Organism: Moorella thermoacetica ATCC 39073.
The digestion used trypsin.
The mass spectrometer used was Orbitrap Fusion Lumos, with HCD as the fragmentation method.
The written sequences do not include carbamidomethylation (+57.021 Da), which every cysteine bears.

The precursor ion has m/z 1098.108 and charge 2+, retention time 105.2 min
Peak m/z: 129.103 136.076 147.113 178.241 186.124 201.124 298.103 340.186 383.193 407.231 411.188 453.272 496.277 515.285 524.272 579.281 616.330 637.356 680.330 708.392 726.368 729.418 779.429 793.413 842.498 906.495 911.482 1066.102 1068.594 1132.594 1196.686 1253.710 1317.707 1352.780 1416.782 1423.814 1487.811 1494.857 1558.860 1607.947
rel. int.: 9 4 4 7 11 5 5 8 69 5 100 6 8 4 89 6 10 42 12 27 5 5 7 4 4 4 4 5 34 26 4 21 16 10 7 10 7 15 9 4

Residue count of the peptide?
Residue count: 21.

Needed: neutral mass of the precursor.
(m/z − 1.00728) × 2 = 2194.201 Da.

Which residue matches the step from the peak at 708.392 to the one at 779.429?
Spacing 71.037 -> alanine (A), residue mass 71.037.

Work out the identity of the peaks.
147.113	y1
407.231	y3
579.281	y5
680.330	y6
793.413	y7
906.495	y8
1132.594	y10
1317.707	y12
1416.782	y13
1487.811	y14
1558.860	y15
298.103	b3
411.188	b4
524.272	b5
637.356	b6
708.392	b7
779.429	b8
129.103	y1-H2O
515.285	y5-CH4SO
616.330	y6-CH4SO
729.418	y7-CH4SO
842.498	y8-CH4SO
1068.594	y10-CH4SO
1196.686	y11-CH4SO
1253.710	y12-CH4SO
1352.780	y13-CH4SO
1423.814	y14-CH4SO
1494.857	y15-CH4SO
1607.947	y16-CH4SO
383.193	a4
496.277	a5
1066.102	precursor-CH4SO^2+
186.124	internal GK
340.186	internal PEL
453.272	internal PELI

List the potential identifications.
(-17.03)-QADILIAAVGKPELITGDM(+15.99)IK
Reliability: almost certain

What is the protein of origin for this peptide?
Bifunctional protein FolD (folD, Q2RIB4), residues 201 to 221.